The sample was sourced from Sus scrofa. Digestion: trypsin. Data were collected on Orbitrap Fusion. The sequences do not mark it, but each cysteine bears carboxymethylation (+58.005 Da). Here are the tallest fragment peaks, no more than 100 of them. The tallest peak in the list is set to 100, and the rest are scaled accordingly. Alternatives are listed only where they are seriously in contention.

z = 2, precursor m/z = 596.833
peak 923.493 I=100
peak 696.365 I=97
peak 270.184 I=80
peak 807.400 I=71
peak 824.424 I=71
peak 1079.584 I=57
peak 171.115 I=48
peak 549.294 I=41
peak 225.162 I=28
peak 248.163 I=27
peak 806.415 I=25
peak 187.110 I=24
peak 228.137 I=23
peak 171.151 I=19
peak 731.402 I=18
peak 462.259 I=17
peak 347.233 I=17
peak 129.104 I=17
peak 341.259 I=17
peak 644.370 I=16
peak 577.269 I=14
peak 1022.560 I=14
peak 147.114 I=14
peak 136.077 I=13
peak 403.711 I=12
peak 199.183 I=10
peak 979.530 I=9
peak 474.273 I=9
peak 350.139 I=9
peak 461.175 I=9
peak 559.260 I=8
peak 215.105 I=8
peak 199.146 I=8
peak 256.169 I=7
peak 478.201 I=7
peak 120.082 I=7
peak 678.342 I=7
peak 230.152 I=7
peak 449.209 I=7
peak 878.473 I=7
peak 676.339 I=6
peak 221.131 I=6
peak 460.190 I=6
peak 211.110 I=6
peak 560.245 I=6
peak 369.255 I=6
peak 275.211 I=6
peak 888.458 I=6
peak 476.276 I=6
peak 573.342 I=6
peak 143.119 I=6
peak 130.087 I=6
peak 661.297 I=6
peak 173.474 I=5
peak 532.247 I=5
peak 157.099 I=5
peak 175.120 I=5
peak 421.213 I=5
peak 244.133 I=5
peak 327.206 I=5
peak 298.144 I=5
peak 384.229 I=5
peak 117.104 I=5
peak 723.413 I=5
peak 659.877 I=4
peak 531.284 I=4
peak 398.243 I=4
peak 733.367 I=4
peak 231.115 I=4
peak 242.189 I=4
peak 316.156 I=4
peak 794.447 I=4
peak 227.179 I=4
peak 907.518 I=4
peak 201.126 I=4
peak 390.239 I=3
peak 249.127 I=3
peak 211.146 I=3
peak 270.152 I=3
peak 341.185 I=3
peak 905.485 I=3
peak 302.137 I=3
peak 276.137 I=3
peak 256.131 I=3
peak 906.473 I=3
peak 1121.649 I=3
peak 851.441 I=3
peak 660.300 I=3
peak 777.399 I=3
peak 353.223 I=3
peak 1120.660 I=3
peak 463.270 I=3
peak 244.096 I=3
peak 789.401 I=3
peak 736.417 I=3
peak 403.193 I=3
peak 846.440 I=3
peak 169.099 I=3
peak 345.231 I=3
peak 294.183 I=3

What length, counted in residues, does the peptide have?
The peptide has 11 residues.

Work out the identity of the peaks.
y8 = 923.49; y6 = 696.37; b3 = 270.18; y7-NH3 = 807.40; y7 = 824.42; y10 = 1079.58; b2 = 171.12; y5 = 549.29; y2 = 248.16; y7-H2O = 806.42; int DV-CO = 187.11; int VQ = 228.14; int VV-CO = 171.15; y4 = 462.26; y3 = 347.23; y1-H2O = 129.10; a4 = 341.26; y9 = 1022.56; y1 = 147.11; y7-H2O^2 = 403.71; int VVQF = 474.27; int FSD = 350.14; int DV = 215.11; int VV = 199.15; int GVV = 256.17; int QFSD = 478.20; immonium F = 120.08; y2-H2O = 230.15; int FSDV = 449.21; b4 = 369.26; a2 = 143.12; y1-NH3 = 130.09; int GV = 157.10; int VVQ = 327.21; int DVT-H2O = 298.14; int GVVQ = 384.23; y5-H2O = 531.28; a3 = 242.19; int DVT = 316.16; int VT = 201.13; y8-H2O = 905.49; int SDV = 302.14; int QF = 276.14; y8-NH3 = 906.47; b8 = 846.44

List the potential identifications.
1. IGVVQFSDVTK (prob. 99%)

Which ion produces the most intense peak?
The identity of the m/z 923.493 peak is y8: the last 8 residues (VQFSDVTK), charge 1+.

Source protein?
Collagen alpha-5(VI) chain (COL6A5, A0A8D1H7U8), residues 662 to 672 (not unique: other genes encoding it, 12).